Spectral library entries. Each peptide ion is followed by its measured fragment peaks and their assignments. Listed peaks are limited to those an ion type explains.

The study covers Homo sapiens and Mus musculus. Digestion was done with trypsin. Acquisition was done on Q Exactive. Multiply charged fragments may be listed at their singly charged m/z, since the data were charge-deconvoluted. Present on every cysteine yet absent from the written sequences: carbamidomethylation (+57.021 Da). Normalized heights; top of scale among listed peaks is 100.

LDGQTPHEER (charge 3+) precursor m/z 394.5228
m_z:84.045, y:8, annotation:immonium E-H2O / m_z:86.097, y:100, annotation:immonium L/I / m_z:101.071, y:16, annotation:immonium Q / m_z:102.055, y:6, annotation:immonium E / m_z:110.072, y:7, annotation:immonium H
m_z:175.119, y:12, annotation:y1 / m_z:201.124, y:7, annotation:a2 / m_z:229.118, y:10, annotation:b2 / m_z:285.635, y:7, annotation:y4(2+) / m_z:334.161, y:11, annotation:y5(2+)
m_z:433.204, y:7, annotation:y3 / m_z:570.263, y:6, annotation:y4 / m_z:667.315, y:61, annotation:y5 / m_z:768.361, y:17, annotation:y6
Probability: 99%

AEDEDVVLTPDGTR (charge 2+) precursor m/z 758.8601
m_z:173.092, y:19, annotation:a2 / m_z:175.119, y:8, annotation:y1 / m_z:187.108, y:4, annotation:internal DV-CO / m_z:201.087, y:15, annotation:b2 / m_z:215.103, y:5, annotation:internal DV
m_z:217.082, y:2, annotation:internal ED-CO / m_z:227.066, y:5, annotation:internal ED-H2O / m_z:245.077, y:23, annotation:internal ED / m_z:314.172, y:4, annotation:internal DVV / m_z:316.114, y:17, annotation:b3
m_z:333.188, y:43, annotation:y3 / m_z:342.094, y:3, annotation:internal DED-H2O / m_z:344.145, y:3, annotation:internal EDV / m_z:360.104, y:25, annotation:internal DED / m_z:374.120, y:2, annotation:internal EDE
m_z:427.145, y:3, annotation:b4-H2O / m_z:445.156, y:4, annotation:b4 / m_z:459.173, y:6, annotation:internal DEDV / m_z:489.147, y:5, annotation:internal EDED / m_z:528.241, y:6, annotation:y5-NH3
m_z:542.173, y:5, annotation:b5-H2O / m_z:545.268, y:49, annotation:y5 / m_z:560.183, y:15, annotation:b5 / m_z:631.257, y:4, annotation:a6 / m_z:641.240, y:4, annotation:b6-H2O
m_z:646.316, y:48, annotation:y6 / m_z:659.251, y:15, annotation:b6 / m_z:741.382, y:7, annotation:y7-H2O / m_z:858.468, y:100, annotation:y8 / m_z:957.535, y:23, annotation:y9
m_z:1072.564, y:18, annotation:y10 / m_z:1201.605, y:3, annotation:y11 / m_z:1316.630, y:12, annotation:y12
Probability: 99%

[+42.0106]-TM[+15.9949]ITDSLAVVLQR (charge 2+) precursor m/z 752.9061
m_z:175.119, y:23, annotation:y1 / m_z:185.128, y:6, annotation:internal LA / m_z:227.102, y:7, annotation:b2-CH4SO / m_z:273.090, y:62, annotation:b2-H2O / m_z:291.101, y:38, annotation:b2
m_z:303.177, y:7, annotation:y2 / m_z:386.173, y:8, annotation:b3-H2O / m_z:404.185, y:10, annotation:b3 / m_z:416.261, y:19, annotation:y3 / m_z:515.330, y:24, annotation:y4
m_z:614.398, y:18, annotation:y5 / m_z:685.435, y:45, annotation:y6 / m_z:798.519, y:20, annotation:y7 / m_z:885.552, y:38, annotation:y8 / m_z:1000.577, y:45, annotation:y9
m_z:1083.615, y:6, annotation:y10-H2O / m_z:1101.626, y:100, annotation:y10 / m_z:1196.696, y:5, annotation:y11-H2O / m_z:1214.710, y:59, annotation:y11
Probability: 99%

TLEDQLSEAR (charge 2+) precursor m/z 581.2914
m_z:84.045, y:5, annotation:immonium E-H2O / m_z:86.097, y:12, annotation:immonium L/I / m_z:101.071, y:9, annotation:immonium Q / m_z:102.055, y:2, annotation:immonium E / m_z:158.093, y:2, annotation:y1-NH3
m_z:175.119, y:7, annotation:y1 / m_z:187.144, y:100, annotation:a2 / m_z:197.129, y:3, annotation:b2-H2O / m_z:201.124, y:1, annotation:internal LS / m_z:215.139, y:28, annotation:b2
m_z:229.130, y:1, annotation:y2-NH3 / m_z:243.134, y:2, annotation:internal LE / m_z:244.093, y:3, annotation:internal DQ / m_z:246.156, y:13, annotation:y2 / m_z:326.171, y:2, annotation:b3-H2O
m_z:344.181, y:3, annotation:b3 / m_z:355.125, y:6, annotation:internal EDQ-H2O / m_z:358.160, y:1, annotation:internal LED / m_z:373.135, y:2, annotation:internal EDQ / m_z:375.199, y:4, annotation:y3
m_z:462.231, y:21, annotation:y4 / m_z:486.221, y:1, annotation:internal LEDQ / m_z:575.314, y:16, annotation:y5 / m_z:685.362, y:3, annotation:y6-H2O / m_z:686.346, y:6, annotation:y6-NH3
m_z:703.373, y:20, annotation:y6 / m_z:801.373, y:2, annotation:y7-NH3 / m_z:818.400, y:31, annotation:y7 / m_z:929.431, y:9, annotation:y8-H2O / m_z:947.442, y:58, annotation:y8
m_z:1060.529, y:2, annotation:y9
Probability: 99%

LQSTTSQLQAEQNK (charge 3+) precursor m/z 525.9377
m_z:129.102, y:64, annotation:y1-H2O / m_z:130.086, y:20, annotation:y1-NH3 / m_z:147.113, y:30, annotation:y1 / m_z:198.087, y:11, annotation:internal QS-H2O / m_z:201.087, y:10, annotation:internal AE
m_z:214.155, y:9, annotation:a2 / m_z:216.098, y:22, annotation:internal QS / m_z:225.123, y:25, annotation:b2-NH3 / m_z:242.150, y:50, annotation:b2 / m_z:243.109, y:9, annotation:internal QN
m_z:244.129, y:9, annotation:y2-NH3 / m_z:261.155, y:44, annotation:y2 / m_z:329.146, y:13, annotation:internal QAE / m_z:329.182, y:17, annotation:b3 / m_z:371.204, y:13, annotation:y3-H2O
m_z:372.187, y:23, annotation:y3-NH3 / m_z:389.214, y:14, annotation:y3 / m_z:412.219, y:10, annotation:b4-H2O / m_z:500.247, y:17, annotation:y4-H2O / m_z:513.268, y:13, annotation:b5-H2O
m_z:518.259, y:30, annotation:y4 / m_z:531.276, y:15, annotation:b5 / m_z:589.293, y:100, annotation:y5 / m_z:600.301, y:9, annotation:b6-H2O / m_z:699.343, y:13, annotation:y6-H2O
m_z:700.327, y:72, annotation:y6-NH3 / m_z:717.352, y:59, annotation:y6 / m_z:728.355, y:21, annotation:b7-H2O / m_z:746.368, y:19, annotation:b7 / m_z:830.437, y:39, annotation:y7
Probability: 99%